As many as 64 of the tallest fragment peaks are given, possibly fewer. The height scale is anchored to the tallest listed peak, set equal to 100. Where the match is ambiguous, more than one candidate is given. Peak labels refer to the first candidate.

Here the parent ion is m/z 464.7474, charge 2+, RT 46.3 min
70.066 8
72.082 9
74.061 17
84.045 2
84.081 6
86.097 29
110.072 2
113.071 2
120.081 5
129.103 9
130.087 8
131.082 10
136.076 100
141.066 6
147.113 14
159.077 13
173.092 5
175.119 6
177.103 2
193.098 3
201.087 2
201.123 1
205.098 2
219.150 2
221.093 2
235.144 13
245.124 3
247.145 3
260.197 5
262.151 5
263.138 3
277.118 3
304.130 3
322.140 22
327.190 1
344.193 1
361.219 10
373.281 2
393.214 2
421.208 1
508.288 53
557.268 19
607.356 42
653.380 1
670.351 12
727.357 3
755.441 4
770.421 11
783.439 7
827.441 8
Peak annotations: imm Y (136.076), y4 (508.288), y5 (607.356), b3 (322.140), a1 (74.061), b2 (159.077), internal YV-CO (235.144), y6 (770.421), a2 (131.082), y3 (361.219), imm V (72.082), y7 (827.441), b2-H2O (141.066), y1 (175.119), y2 (262.151), imm F (120.081), internal YV (263.138), y2-NH3 (245.124), internal VF (247.145), internal GY-CO (193.098), b3-H2O (304.130), internal GY (221.093), internal VF-CO (219.150), a4 (393.214), b4 (421.208), y3-NH3 (344.193)
Suggested sequence: TGYVFVSR (confident)
Molecular formula: C43H65N11O12
Intensity explained: 71%
Bond coverage: 7 of 7
Stretches of unproven order: none

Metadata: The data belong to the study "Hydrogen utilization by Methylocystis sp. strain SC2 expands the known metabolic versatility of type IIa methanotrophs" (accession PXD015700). The origin of the sample is Methylocystis hydrogenophila. Sample details: strain: SC2; material: cells. Protein cleavage by trypsin. The mass spectrometer was Q Exactive.